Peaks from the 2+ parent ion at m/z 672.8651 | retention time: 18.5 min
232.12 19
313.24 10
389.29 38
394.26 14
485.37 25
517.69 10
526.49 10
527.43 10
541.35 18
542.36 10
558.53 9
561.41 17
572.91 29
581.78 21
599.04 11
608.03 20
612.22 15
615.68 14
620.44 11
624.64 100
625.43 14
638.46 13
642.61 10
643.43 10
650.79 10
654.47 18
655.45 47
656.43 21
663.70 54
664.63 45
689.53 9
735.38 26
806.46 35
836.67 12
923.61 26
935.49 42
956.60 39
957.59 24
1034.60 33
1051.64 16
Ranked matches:
1. PPVQSFKGDTIR (99%)
Modified residues: none; Calculated mass: 1343.7197 Da; Matched intensity: 47%; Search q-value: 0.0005; Protein: Surfactin synthase subunit 2 (srfAB, Q04747); Order not fixed by the main ion series: P2-V3, G8-D9, T10-R12
Fragment ions: y3 = 389.29; a4 = 394.26; y9^2 = 526.49; y5 = 561.41; y11^2 = 624.64; b6-H2O = 638.46; b6 = 656.43; precursor-H2O^2 = 663.70; y6 = 689.53; y7 = 836.67; y8 = 923.61; b9 = 956.60; b9 13C = 957.59; y9-NH3 = 1034.60; y9 = 1051.64

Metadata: The biological material was derived from Bacillus subtilis subsp. subtilis str. 168. Recorded for this sample: strain: 168 trp+; material: cells (intracellular proteins); extract: Arg-C digest; method: LTQ Orbitrap Elite, CID. The fragmentation method was CID. Fragments were measured at unit resolution, so match them within 0.5 m/z.